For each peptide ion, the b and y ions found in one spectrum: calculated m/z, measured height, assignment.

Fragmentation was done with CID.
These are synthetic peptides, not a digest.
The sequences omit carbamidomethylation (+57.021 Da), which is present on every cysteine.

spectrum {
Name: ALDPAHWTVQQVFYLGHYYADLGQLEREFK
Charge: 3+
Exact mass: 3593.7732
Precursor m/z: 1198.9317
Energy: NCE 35
        mz  rel. int.      label
--------------------------------
  579.3250          7         y4
  605.3042         12         b6
  673.8462          5      b12^2
  708.3675          5         y5
  734.8752          2      y12^2
  791.3835         12         b7
  816.4069          7      y13^2
  821.4516          7         y6
  884.9363          9      y14^2
  892.4312          5         b8
  913.9648         16      b16^2
  949.5101          7         y7
  969.9891          7      y16^2
  982.4943         12      b17^2
  991.4996         16         b9
 1006.5316         12         y8
 1051.5208         21      y17^2
 1064.0260          9      b18^2
 1119.6157         72         y9
 1125.0549         19      y18^2
 1145.5576         19      b19^2
 1174.5891         21      y19^2
 1181.0762          9      b20^2
 1234.6426          9        y10
 1238.6184         53      y20^2
 1247.6167          5        b11
 1295.1317         21      b22^2
 1302.6477         21      y21^2
 1305.6797         12        y11
 1323.6425          5      b23^2
 1346.6852         12        b12
 1352.1819         14      y22^2
 1387.6718          2      b24^2
 1402.7058         86      y23^2
 1468.7430         19        y12
 1493.7535          7        b13
 1495.7454        100      y24^2
 1508.7351          7      b26^2
 1564.2749         23      y25^2
 1586.7856          5      b27^2
 1599.7935          7      y26^2
 1631.8064         14        y13
 1648.3198         12      y27^2
 1651.3069          7      b28^2
 1656.8169          7        b14
 1768.8654          2        y14
 1769.9010         12        b15
 1825.8867          9        y15
 1826.9225         14        b16
}

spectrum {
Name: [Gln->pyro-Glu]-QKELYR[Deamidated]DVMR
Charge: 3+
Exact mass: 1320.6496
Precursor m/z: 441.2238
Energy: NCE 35
        mz  rel. int.      label
--------------------------------
  175.1190          6         y1
  185.0921          2       b3^2
  203.1176          3       y3^2
  240.1343          4         b2
  241.6341          3       b4^2
  260.6310         13       y4^2
  306.1594         44         y2
  323.1658         11       b5^2
  339.1736          7       y5^2
  369.1768          5         b3
  401.7083         28       b6^2
  405.2278         32         y3
  420.7053         28       y6^2
  459.2218         12       b7^2
  477.2473          8       y7^2
  482.2609         19         b4
  508.7560          9       b8^2
  520.2548        100         y4
  541.7686         14       y8^2
  574.2762          2       b9^2
  605.8161          2       y9^2
  645.3243         19         b5
  677.3399          4         y5
  802.4094          2         b6
  917.4363          3         b7
}

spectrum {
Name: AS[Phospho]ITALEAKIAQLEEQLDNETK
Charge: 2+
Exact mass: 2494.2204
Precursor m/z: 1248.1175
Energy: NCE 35
        mz  rel. int.      label
--------------------------------
  377.2031          1         y3
  491.2460         67         y4
  606.2729         29         y5
  695.8707          3      b13^2
  719.3570         25         y6
  766.3383          2         b7
  824.9133          2      b15^2
  829.9334         18      y14^2
  837.3754          2         b8
  847.4156         29         y7
  865.4520         14      y15^2
  929.9733          6      y16^2
  945.4846          3      b17^2
  976.4582         45         y8
  986.5153         19      y17^2
 1002.9981          3      b18^2
 1022.0339         29      y18^2
 1072.5577         27      y19^2
 1078.5544          5        b10
 1105.5007         50         y9
 1129.0997         17      y20^2
 1149.5916          6        b11
 1175.0647          5      b21^2
 1212.5989          4      y21^2
 1218.5848         42        y10
 1277.6501          5        b12
 1346.6434         38        y11
 1390.7341          4        b13
 1417.6805        100        y12
 1519.7767          6        b14
 1530.7646         62        y13
 1648.8193          6        b15
 1658.8595         28        y14
 1729.8967         37        y15
 1776.8779          3        b16
 1858.9392         11        y16
 1889.9620          7        b17
 1972.0233          4        y17
}